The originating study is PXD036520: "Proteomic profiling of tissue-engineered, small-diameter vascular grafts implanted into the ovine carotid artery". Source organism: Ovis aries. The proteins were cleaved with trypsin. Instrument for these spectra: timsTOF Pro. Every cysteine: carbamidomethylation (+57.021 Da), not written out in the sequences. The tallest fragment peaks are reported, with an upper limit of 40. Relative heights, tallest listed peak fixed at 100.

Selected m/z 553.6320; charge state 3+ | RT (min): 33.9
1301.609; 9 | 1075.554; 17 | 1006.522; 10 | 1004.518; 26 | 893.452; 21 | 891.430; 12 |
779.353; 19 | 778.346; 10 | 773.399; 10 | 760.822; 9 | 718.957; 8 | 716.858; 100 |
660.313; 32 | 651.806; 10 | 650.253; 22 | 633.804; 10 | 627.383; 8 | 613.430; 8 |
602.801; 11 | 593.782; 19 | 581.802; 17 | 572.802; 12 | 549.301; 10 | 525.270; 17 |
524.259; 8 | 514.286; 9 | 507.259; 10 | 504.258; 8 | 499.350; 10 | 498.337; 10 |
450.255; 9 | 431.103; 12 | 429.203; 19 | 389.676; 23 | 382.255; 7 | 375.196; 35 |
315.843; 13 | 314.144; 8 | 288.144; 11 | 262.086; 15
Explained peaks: 375.196 -> y3 +AER, 650.253 -> y5 +CD, 778.346 -> y6 +K, 389.676 -> y6^2+, 891.430 -> y7 +L, 1004.518 -> y8 +I, 1075.554 -> y9 +A, 602.801 -> y10^2+ +E, 660.313 -> y11^2+ +D, 716.858 -> y12^2+ +L, 773.399 -> y13^2+ +L, 1301.609 -> y11-H2O, 651.806 -> y11-NH3^2+
Call: LLLDEAILKCDAER
Assignment confidence: 99%
Could also be: none in contention
Modified residues: only the fixed ones
Molecular formula: C71H123N19O24S
Bonds covered: 10 of 13
Residues whose order the peaks leave open: C10-D11, A12-R14